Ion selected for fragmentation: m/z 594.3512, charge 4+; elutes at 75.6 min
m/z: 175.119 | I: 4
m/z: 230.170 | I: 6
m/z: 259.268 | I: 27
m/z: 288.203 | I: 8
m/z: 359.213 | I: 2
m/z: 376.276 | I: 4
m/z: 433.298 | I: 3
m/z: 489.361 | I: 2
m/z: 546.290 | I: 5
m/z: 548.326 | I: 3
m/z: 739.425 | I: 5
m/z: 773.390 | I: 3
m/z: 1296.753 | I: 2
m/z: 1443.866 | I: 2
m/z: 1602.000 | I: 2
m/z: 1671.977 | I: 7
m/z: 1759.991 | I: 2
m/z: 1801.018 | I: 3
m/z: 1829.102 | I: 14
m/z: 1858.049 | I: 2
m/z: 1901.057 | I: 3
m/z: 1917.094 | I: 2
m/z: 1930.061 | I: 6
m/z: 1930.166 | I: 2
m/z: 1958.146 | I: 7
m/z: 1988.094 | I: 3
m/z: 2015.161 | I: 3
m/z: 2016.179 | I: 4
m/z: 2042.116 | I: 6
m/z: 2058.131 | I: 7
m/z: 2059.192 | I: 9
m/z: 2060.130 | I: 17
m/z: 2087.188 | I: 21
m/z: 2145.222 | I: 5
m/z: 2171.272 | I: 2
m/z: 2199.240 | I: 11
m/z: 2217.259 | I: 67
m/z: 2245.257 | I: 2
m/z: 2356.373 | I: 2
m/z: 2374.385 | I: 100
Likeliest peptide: (+229.16)-EVGEEIK(+229.16)K(+229.16)LDEELR
Confidence: 99%
Mods: a TMT 6/10/11-plex tag on the N-terminus, a TMT 6/10/11-plex tag on K7 and a TMT 6/10/11-plex tag on K8 | Molecular formula: C96[13C]12H183N22[15N]3O33 | Calculated monoisotopic mass: 2373.3724 Da | Precursor error: +1.4 ppm | Bond coverage: 7 of 13 | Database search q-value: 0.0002 | Taxon: Bacillus subtilis
Peaks accounted for:
mz,ion
175.119,y1
288.203,y2
546.290,y4
1602.000,y9
1917.094,y12
2016.179,y13
359.213,b1
773.390,b5
1829.102,b10
1958.146,b11
2087.188,b12
2059.192,a12
2374.385,p
230.170,whole tag

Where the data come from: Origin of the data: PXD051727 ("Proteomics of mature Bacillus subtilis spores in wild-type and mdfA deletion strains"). Taxonomy: Bacillus subtilis PY79. Sample details: strain: PY79; material: mature spores; extract: high pH reversed-phase peptide fraction; fraction: 2. The proteins underwent trypsin digestion. Spectra were acquired on Orbitrap Fusion.